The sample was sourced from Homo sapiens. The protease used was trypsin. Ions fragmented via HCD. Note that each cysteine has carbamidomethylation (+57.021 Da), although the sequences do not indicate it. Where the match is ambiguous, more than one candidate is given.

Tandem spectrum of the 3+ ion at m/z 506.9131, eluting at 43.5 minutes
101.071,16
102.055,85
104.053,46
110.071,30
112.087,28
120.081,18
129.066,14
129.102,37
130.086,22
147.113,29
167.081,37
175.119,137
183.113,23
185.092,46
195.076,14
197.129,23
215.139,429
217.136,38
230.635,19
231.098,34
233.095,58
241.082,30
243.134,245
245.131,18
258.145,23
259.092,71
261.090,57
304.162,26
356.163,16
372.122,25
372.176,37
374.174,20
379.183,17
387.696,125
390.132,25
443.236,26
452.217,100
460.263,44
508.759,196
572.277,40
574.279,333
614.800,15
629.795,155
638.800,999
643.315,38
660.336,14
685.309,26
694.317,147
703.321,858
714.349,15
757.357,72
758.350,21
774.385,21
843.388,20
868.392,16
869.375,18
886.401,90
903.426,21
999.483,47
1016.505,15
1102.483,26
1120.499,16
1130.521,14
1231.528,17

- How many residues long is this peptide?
  The peptide is 12 residues long.

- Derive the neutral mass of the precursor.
  M = (m/z − 1.00728) × 3 = 1517.717 Da.

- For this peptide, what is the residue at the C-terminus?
  Residue: arginine (R).

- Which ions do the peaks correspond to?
  175.119 [y1], 304.162 [y2], 460.263 [y3], 230.635 [y3^2], 660.336 [y5], 774.385 [y6], 387.696 [y6^2], 903.426 [y7], 452.217 [y7^2], 1016.505 [y8], 508.759 [y8^2], 574.279 [y9^2], 638.800 [y10^2], 703.321 [y11^2], 243.134 [b2], 372.176 [b3], 443.236 [y3-17], 572.277 [y4-17], 643.315 [y5-17], 757.357 [y6-17], 379.183 [y6-17^2], 886.401 [y7-17], 999.483 [y8-17], 1130.521 [y9-17], 629.795 [y10-18^2], 694.317 [y11-18^2], 215.139 [a2], 217.136 [ML-28 internal], 231.098 [EE-28 internal], 233.095 [EM-28 internal], 241.082 [EE-18 internal], 245.131 [ML internal], 259.092 [EE internal], 261.090 [EM internal], 356.163 [EML-18 internal], 372.122 [EEM-18 internal], 374.174 [EML internal], 390.132 [EEM internal], 102.055 [Imm-E], 104.053 [Imm-M], 112.087 [Imm-R-17]

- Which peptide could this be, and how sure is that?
  IEEMLENAERER (almost certain, 99%)

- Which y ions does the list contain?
  y1, y2, y3, y5, y6, y7, y8, y9, y10 and y11.